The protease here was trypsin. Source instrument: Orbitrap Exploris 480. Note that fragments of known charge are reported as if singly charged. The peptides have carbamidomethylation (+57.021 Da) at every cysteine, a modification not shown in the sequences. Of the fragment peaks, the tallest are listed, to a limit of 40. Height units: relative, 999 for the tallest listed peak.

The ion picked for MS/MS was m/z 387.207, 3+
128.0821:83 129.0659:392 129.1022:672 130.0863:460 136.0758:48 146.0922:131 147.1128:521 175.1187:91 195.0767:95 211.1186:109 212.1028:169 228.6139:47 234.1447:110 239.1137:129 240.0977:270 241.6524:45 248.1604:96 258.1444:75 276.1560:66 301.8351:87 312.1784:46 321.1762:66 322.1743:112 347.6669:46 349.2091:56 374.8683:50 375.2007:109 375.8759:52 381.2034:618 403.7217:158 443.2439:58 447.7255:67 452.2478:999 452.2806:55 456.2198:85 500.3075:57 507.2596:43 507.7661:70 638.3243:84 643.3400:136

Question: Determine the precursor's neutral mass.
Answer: From (m/z − 1.00728) × 3 we get 1158.599 Da.

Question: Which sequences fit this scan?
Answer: QQPSRN[+0.9840]VTTK
Posterior probability: 95%
Not ruled out: none

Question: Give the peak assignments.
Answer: 129.1022 -> y1-H2O; 130.0863 -> y1-NH3; 147.1128 -> y1; 239.1137 -> b2-H2O; 240.0977 -> b2-NH3; 248.1604 -> y2; 301.8351 -> y8^3; 347.6669 -> b6-H2O^2; 349.2091 -> y3; 381.2034 -> precursor-H2O^3; 403.7217 -> y7^2; 443.2439 -> y8-H2O^2; 447.7255 -> b8-H2O^2; 452.2478 -> y8^2; 456.2198 -> int PSRN[+0.9840]; 507.2596 -> b9^2; 507.7661 -> y9-NH3^2